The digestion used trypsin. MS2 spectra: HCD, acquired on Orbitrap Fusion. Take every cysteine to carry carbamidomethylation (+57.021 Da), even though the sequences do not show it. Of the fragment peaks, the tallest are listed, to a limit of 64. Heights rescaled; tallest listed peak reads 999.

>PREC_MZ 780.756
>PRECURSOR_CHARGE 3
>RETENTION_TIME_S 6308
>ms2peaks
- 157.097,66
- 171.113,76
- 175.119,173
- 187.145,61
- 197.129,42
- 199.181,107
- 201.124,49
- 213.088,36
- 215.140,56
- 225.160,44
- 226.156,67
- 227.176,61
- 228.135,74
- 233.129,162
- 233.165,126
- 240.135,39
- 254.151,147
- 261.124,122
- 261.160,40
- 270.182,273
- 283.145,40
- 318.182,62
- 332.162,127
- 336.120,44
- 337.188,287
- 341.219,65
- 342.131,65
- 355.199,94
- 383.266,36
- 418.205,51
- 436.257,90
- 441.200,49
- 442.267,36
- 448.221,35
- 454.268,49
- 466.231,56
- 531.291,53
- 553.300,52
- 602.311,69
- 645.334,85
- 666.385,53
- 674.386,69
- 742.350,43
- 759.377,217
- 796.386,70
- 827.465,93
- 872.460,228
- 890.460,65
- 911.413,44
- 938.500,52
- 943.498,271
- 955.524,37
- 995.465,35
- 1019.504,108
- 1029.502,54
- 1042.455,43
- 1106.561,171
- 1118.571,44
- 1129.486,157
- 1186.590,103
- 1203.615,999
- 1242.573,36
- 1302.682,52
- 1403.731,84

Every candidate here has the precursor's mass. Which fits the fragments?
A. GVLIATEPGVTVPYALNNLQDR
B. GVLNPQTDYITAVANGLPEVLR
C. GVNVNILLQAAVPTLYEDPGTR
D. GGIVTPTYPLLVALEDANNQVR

Candidate A. Match counts for b and y ions: 15 for A, 3 for B, 4 for C and 2 for D.

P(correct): 0.99
Interpreted peaks: 1203.62 -> y10, 270.18 -> b3, 943.50 -> y8, 872.46 -> y7, 759.38 -> y6, 175.12 -> y1, 1106.56 -> y9, 233.13 -> int PY-CO, 254.15 -> int PGV, 332.16 -> int PYA, 261.12 -> int PY, 199.18 -> int LI-CO, 1186.59 -> y10-NH3, 355.20 -> int PGVT, 645.33 -> y5, 1403.73 -> y12, 228.14 -> int LN, 602.31 -> y10²⁺, 157.10 -> b2, 227.18 -> int LI, 666.39 -> b7-H2O, 531.29 -> y4, 1302.68 -> y11, 418.21 -> y3, 201.12 -> int VT, 454.27 -> int PGVTV, 742.35 -> y6-NH3, 197.13 -> int VP, 383.27 -> b4